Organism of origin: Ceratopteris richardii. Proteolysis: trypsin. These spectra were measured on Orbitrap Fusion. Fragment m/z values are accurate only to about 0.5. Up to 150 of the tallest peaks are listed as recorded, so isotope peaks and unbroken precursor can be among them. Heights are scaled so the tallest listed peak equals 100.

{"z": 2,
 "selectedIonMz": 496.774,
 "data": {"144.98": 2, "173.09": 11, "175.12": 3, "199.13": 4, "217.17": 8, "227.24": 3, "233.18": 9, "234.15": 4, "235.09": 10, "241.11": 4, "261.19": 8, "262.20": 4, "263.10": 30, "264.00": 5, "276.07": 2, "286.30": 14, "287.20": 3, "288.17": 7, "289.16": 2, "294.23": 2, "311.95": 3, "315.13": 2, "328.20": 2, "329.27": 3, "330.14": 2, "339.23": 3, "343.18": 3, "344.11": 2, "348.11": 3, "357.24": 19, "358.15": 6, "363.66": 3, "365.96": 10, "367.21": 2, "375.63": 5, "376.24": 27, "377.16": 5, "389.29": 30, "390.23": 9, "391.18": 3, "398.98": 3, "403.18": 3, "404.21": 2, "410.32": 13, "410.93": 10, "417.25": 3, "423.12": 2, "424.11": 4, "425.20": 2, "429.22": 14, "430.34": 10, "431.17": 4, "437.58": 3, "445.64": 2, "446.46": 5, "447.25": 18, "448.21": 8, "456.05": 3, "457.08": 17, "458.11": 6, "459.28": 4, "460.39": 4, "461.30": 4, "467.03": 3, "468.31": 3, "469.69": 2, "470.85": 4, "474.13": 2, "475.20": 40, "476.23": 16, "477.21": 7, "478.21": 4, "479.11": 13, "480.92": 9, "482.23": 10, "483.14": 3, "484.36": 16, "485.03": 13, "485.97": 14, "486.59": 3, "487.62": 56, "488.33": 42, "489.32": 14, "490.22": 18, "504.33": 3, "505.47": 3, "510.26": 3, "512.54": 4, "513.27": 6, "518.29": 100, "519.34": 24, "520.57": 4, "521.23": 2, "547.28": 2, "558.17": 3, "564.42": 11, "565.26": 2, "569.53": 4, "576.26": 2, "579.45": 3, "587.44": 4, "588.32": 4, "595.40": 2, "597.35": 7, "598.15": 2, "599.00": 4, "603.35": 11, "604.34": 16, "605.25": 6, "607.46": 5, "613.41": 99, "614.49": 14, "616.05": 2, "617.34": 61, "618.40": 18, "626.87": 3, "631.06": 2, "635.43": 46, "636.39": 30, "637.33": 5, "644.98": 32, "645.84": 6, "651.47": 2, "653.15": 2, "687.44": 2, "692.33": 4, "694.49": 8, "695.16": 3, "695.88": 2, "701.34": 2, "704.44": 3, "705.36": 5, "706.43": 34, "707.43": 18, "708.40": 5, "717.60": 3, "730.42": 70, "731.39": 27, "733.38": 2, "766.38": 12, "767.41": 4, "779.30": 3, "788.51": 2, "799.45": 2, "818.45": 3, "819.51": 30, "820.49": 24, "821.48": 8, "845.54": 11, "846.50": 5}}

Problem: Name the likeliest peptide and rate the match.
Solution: FDLVETLR, 0.99

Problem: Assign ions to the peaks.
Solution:
- y4, 518.29
- y6, 730.42
- y5, 617.34
- prec-18^2+, 487.62
- b4, 475.20
- y3, 389.29
- b2, 263.10
- b3, 376.24
- y6 M+1, 731.39
- y4 M+1, 519.34
- y5 M+1, 618.40
- a4, 447.25
- b4 M+1, 476.23
- b5, 604.34
- y7, 845.54
- a2, 235.09
- y6^2+, 365.96
- y3 M+1, 390.23
- y2, 288.17
- b5 M+1, 605.25
- y7 M+1, 846.50
- b3 M+1, 377.16
- b6, 705.36
- y1, 175.12
- b7, 818.45

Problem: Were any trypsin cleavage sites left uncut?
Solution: No site was missed.

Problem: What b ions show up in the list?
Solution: b2, b3, b4, b5, b6 and b7.